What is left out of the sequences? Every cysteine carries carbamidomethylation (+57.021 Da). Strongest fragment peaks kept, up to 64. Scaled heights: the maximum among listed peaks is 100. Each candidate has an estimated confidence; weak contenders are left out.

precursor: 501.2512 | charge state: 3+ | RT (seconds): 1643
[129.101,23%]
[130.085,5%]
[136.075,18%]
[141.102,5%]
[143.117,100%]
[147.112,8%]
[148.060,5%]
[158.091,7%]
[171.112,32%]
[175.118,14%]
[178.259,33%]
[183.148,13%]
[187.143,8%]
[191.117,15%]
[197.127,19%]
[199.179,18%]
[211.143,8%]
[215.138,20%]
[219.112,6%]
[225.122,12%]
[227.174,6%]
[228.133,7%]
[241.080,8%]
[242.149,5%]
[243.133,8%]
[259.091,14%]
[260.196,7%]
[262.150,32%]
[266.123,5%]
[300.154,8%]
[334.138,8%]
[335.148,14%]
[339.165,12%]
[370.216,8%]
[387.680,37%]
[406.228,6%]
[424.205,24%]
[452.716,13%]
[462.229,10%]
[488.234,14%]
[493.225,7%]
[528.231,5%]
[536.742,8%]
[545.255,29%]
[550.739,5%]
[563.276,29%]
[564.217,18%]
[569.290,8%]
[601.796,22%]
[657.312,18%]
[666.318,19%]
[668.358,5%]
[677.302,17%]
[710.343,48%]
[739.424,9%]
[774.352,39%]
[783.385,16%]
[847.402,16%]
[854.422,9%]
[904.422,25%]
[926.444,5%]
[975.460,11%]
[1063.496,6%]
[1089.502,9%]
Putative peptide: GLELNAGHFTAESR (confidence 0.99)
PTMs: none
Chemical formula: C64H100N20O22
Monoisotopic mass: 1500.7321 Da
Error: -0.2 ppm
Cleavages seen: 11 of 13
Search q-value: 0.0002
Residues whose order the peaks leave open: G1-L2, A11-E12
Matched peaks: 143.117 = a2, 158.091 = y1-NH3, 171.112 = b2, 175.118 = y1, 215.138 = internal-LE-CO, 225.122 = internal-LE-H2O, 228.133 = internal-LN, 243.133 = internal-LE, 262.150 = y2, 266.123 = internal-AGH, 300.154 = b3, 424.205 = y7^2, 452.716 = y8^2, 462.229 = y4, 488.234 = y9^2, 536.742 = y10-NH3^2, 545.255 = y10^2, 563.276 = y5, 601.796 = y11^2, 657.312 = y12-H2O^2, 666.318 = y12^2, 710.343 = y6, 847.402 = y7, 904.422 = y8, 975.460 = y9, 1089.502 = y10

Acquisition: Protease: trypsin. Precursors were fragmented using HCD; instrument: Orbitrap Fusion Lumos.